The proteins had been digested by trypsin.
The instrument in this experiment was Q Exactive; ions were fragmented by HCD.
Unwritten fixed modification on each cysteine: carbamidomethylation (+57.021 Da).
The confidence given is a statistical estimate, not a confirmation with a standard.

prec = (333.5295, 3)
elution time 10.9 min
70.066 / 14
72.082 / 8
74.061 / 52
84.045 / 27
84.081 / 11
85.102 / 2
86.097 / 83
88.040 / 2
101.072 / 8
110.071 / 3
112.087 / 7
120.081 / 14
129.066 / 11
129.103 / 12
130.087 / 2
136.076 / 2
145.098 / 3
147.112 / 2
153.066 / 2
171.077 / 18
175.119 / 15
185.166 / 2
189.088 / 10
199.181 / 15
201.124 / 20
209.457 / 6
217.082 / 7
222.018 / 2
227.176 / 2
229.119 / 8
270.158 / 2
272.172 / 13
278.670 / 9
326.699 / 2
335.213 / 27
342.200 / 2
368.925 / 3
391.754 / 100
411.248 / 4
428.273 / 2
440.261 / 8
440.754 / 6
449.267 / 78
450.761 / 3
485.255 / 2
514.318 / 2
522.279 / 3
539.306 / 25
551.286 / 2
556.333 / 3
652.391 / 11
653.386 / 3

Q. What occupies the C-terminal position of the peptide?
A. It is arginine (R).

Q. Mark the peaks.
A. y6 2+ at 391.754, imm(L/I) at 86.097, y7 2+ at 449.267, a1 at 74.061, y5 2+ at 335.213, imm(Q-NH3) at 84.045, y4-NH3 at 539.306, internal DL-CO at 201.124, internal LI-CO at 199.181, y1 at 175.119, imm(P) at 70.066, y2 at 272.172, y5-NH3 at 652.391, a2 at 189.088, y4 2+ at 278.670, y7-H2O 2+ at 440.261, internal DL at 229.119, imm(Q) at 101.072, b2 at 217.082, imm(R-NH3) at 112.087, y7-NH3 2+ at 440.754, y3-NH3 at 411.248, y4 at 556.333, imm(D) at 88.040, y5-NH3 2+ at 326.699, y4-NH3 2+ at 270.158, y3 at 428.273, internal LI at 227.176

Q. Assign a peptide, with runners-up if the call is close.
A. {"TDLIQRPR": "99%"}

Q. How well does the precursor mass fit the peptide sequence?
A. The m/z should be 333.5296 in theory, so the error is -0.2 ppm.

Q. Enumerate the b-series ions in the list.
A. b2.

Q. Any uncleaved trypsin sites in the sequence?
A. Zero.

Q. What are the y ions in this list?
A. y1, y2, y3, y4, y5, y6 and y7.